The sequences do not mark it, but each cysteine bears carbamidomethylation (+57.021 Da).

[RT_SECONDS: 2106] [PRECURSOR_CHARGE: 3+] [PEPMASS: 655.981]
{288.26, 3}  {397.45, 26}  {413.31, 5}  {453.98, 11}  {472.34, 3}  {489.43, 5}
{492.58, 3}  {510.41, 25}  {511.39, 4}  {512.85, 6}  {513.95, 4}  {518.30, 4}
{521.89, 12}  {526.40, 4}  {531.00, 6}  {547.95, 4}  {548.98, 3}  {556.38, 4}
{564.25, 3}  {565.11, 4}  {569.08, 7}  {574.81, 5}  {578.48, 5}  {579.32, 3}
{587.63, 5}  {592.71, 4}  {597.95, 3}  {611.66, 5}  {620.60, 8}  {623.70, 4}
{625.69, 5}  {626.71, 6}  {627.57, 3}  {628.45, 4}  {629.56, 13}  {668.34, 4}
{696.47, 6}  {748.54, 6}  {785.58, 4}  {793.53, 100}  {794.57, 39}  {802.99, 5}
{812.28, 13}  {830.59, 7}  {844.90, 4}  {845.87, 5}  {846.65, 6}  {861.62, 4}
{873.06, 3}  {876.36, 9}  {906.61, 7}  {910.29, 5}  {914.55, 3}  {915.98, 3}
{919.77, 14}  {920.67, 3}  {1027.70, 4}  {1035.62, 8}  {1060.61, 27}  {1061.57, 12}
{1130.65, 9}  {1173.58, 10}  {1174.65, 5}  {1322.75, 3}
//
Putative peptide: KSGAQATWTELPWPHEK (near certain, 99%)
PTMs: none | Molecular formula: C90H132N24O26 | Bond coverage: 12 of 16 | From protein: Hemopexin (HPX, P02790) | Taxon: Homo sapiens
Marked peaks: y3 +HEK 413.31, y4 +P 510.41, y5 +W 696.47, y6 +P 793.53, y6²⁺ 397.45, y7 +L 906.61, y7²⁺ 453.98, y8 +E 1035.62, y8²⁺ 518.30, y9²⁺ +T 569.08, y10 +W 1322.75, y13²⁺ +QAT 812.28, y15²⁺ +GA 876.36, y16²⁺ +S 919.77, b5 472.34, b8 +ATW 830.59, b10 +TE 1060.61, b10²⁺ 531.00, b11 +L 1173.58, b11²⁺ 587.63, b6-NH3 526.40, b9-NH3 914.55, b10-H2O²⁺ 521.89, y4 13C 511.39, y6 13C 794.57, b10 13C 1061.57, b11 13C 1174.65

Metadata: The sample was prepared from Homo sapiens. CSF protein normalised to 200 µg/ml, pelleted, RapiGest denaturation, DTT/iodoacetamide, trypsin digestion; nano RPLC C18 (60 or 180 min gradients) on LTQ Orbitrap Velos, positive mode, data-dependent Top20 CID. The sample: material: cerebrospinal fluid; clinical group: pneumococcal meningitis; time: hospital admission, before antibiotics. Digestion was done with trypsin. Fragmented using CID. Fragments were measured at unit resolution, so match them within 0.5 m/z.